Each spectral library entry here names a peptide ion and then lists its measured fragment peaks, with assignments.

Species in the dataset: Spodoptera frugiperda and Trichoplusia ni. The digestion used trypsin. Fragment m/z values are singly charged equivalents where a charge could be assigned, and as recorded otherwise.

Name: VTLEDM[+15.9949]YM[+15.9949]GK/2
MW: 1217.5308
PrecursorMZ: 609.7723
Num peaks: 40
128.107 15
129.102 6 y1-18
173.129 48 a2
183.114 16 b2-18
187.145 32 int. TL-28
201.124 41 b2
204.135 12 y2
215.139 25 int. TL
239.096 22
243.134 12 int. LE
285.010 9
296.198 22 b3-18
299.061 19
350.221 5
351.171 16 y3
355.070 100
412.168 6
415.036 9
418.997 6
450.233 5 y4-64
477.718 6
514.234 16 y4
597.272 10 y5-64
648.298 5
661.268 16 y5
712.299 38 y6-64
776.296 45 y6
777.314 17
823.328 12
841.342 57 y7-64
887.330 15 y7-18
890.428 22
905.339 94 y7
954.425 71 y8-64
1018.424 85 y8
1055.472 25 y9-64
1101.464 5 y9-18
1119.466 23 y9
1120.484 9
1217.571 8
Assignment confidence: secure